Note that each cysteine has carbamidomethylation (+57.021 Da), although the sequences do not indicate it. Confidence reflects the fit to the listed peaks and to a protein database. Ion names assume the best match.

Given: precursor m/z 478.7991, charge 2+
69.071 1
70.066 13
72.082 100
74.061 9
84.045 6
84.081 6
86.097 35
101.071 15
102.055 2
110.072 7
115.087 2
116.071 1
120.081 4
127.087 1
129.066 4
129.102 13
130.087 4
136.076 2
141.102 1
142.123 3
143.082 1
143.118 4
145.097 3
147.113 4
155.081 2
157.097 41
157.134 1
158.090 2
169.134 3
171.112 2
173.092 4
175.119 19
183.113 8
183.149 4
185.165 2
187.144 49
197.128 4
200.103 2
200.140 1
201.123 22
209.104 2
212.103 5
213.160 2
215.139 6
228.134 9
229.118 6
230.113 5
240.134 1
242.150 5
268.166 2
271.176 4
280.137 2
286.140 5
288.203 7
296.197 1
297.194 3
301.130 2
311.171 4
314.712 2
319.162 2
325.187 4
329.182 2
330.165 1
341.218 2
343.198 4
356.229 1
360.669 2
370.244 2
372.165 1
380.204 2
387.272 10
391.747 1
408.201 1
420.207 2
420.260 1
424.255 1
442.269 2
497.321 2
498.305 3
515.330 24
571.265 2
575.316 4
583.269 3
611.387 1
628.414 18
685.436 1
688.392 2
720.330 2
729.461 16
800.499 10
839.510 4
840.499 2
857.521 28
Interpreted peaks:
y1+ 175.12
y2+ 288.20
y3+ 387.27
y4+ 515.33
y5+ 628.41
y5++ 314.71
y6+ 729.46
y7+ 800.50
y8+ 857.52
b2+ 157.10
b3+ 228.13
b4+ 329.18
b5+ 442.27
y1-NH3+ 158.09
y2-NH3+ 271.18
y3-NH3+ 370.24
y4-H2O+ 497.32
y4-NH3+ 498.31
y5-NH3+ 611.39
y6-H2O++ 356.23
y7-H2O++ 391.75
y8-H2O+ 839.51
y8-NH3+ 840.50
y8-H2O++ 420.26
b4-H2O+ 311.17
b5-H2O+ 424.26
a2+ 129.10
a3+ 200.14
internal GA 129.07
internal AT-CO 145.10
internal AT-H2O 155.08
internal AT 173.09
internal VL-CO 185.17
internal TL-CO 187.14
internal TL-H2O 197.13
internal GAT-H2O 212.10
internal VL 213.16
internal TL 215.14
internal GAT 230.11
internal LQ 242.15
internal TLQ-H2O 325.19
internal LQV 341.22
internal TLQ 343.20
imm. V 72.08
imm. T 74.06
imm. Q-NH3 84.05
imm. L/I 86.10
imm. Q 101.07
Peptide matches:
* VGATLQVLR (confident)
Mods: none
Calculated monoisotopic mass: 955.5815 Da
Matched intensity: 77%
Bonds covered: 8 of 8
Neutral mass: 955.584 Da
Order taken from the database: none

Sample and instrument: Taxonomy: Felis catus. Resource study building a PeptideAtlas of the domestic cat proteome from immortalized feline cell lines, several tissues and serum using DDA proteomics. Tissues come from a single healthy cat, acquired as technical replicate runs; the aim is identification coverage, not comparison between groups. Sample details: material: brain tissue; health: healthy. Protease used: trypsin. The instrument was Q Exactive HF, and the fragmentation method was HCD.